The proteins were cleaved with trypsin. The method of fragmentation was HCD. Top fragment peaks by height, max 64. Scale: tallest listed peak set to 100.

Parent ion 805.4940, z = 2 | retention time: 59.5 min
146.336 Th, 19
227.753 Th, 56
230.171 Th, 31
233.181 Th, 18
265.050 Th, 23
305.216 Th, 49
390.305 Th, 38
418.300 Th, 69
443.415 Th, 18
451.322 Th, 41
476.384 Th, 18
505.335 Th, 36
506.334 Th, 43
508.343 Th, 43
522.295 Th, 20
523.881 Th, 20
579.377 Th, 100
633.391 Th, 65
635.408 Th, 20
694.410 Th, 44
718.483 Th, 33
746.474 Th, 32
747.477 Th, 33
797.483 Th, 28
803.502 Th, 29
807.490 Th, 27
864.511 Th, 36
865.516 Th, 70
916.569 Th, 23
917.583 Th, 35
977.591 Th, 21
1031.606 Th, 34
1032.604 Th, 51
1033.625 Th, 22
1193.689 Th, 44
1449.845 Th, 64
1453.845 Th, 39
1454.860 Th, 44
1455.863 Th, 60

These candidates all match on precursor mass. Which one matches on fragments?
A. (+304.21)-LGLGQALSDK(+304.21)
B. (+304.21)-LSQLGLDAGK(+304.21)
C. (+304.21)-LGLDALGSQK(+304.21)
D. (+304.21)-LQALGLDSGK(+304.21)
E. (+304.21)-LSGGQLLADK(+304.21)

B.

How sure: 99%
Fragment assignments: [(451.322, "y1+"), (508.343, "y2+"), (579.377, "y3+"), (694.410, "y4+"), (807.490, "y5+"), (864.511, "y6+"), (977.591, "y7+"), (418.300, "b1+"), (505.335, "b2+"), (633.391, "b3+"), (746.474, "b4+"), (803.502, "b5+"), (916.569, "b6+"), (1031.606, "b7+"), (390.305, "a1+"), (718.483, "a4+"), (305.216, "tag ion")]